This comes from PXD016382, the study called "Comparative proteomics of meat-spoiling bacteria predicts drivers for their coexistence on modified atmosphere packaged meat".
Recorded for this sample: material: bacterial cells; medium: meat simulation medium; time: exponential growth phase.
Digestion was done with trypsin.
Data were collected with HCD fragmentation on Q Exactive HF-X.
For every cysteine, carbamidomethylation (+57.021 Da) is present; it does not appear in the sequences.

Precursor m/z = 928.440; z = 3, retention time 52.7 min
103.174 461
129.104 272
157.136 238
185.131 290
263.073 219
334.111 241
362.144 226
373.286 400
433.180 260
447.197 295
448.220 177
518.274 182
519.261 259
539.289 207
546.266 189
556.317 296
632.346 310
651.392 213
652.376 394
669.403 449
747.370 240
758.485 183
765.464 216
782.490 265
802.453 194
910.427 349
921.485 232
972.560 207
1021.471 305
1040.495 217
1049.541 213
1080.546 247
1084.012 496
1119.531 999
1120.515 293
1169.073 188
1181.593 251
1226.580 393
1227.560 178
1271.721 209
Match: IAM(ox)DVASSEFYDKETGLYDLASEGR (prob. 0.99)
Modified residues: oxidation on M3; Formula: C120H183N29O45S; Bonds covered: 12 of 24; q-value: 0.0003; Organism: Carnobacterium divergens; Residues whose order the peaks leave open: I1-A2, S8-E14, G16-Y18, S22-R25
Fragment matches:
| m/z | ion |
|---|---|
| 157.136 | a(2) |
| 185.131 | b(2) |
| 263.073 | int(M(ox)D) |
| 334.111 | int(AM(ox)D) |
| 362.144 | int(M(ox)DV) |
| 433.180 | int(AM(ox)DV) |
| 447.197 | b(4) |
| 448.220 | y(4) |
| 518.274 | a(5) |
| 519.261 | y(5) |
| 546.266 | b(5) |
| 632.346 | y(6) |
| 747.370 | y(7) |
| 1040.495 | y(18)++ |
| 1080.546 | y(10) |
| 1084.012 | y(19)++ |
| 1119.531 | y(20)++ |
| 1169.073 | y(21)++ |
| 1181.593 | y(11) |
| 1226.580 | y(22)++ |